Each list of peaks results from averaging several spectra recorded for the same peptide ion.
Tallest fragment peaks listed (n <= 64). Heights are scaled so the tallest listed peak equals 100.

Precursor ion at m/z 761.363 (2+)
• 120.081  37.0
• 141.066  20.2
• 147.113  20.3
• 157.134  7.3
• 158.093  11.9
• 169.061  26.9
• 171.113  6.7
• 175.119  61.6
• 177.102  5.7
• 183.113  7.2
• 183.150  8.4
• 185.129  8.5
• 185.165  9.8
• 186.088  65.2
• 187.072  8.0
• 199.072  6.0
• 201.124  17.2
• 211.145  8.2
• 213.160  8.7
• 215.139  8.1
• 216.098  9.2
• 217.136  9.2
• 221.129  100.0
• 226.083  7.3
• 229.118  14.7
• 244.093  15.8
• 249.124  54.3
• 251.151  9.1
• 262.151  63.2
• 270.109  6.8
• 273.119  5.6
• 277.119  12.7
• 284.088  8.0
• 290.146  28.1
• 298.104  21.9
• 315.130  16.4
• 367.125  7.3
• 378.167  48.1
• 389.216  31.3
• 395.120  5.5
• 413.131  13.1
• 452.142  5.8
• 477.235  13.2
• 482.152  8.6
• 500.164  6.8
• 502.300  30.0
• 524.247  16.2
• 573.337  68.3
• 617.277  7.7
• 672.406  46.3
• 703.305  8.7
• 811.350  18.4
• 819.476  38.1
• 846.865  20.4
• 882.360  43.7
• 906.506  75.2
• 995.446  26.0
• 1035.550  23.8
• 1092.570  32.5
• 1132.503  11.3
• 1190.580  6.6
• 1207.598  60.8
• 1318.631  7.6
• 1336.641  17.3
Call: ANEN[+0.9840]GESFVALVDR (0.99)
PTMs: deamidation on N4 | Elemental formula: C64H100N18O25 | Theoretical neutral mass: 1520.7107 Da | Bond coverage: 12 of 13
Assigned peaks: 120.081 (F immonium); 157.134 (AL-CO internal); 158.093 (a2); 169.061 (b2-NH3); 171.113 (VA internal); 175.119 (y1); 185.129 (AL internal); 185.165 (LV-CO internal); 186.088 (b2); 187.072 (GE internal); 213.160 (LV internal); 216.098 (NE-CO internal); 226.083 (NE-H2O internal); 244.093 (NE internal); 273.119 (y2-NH3); 290.146 (y2); 298.104 (b3-NH3); 315.130 (b3); 389.216 (y3); 413.131 (b4-NH3); 502.300 (y4); 573.337 (y5); 672.406 (y6); 819.476 (y7); 906.506 (y8); 1035.550 (y9); 1092.570 (y10); 1190.580 (y11-NH3); 1207.598 (y11); 1318.631 (y12-H2O); 1336.641 (y12)

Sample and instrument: Source species: Escherichia coli. The technique used to fragment the peptides was HCD.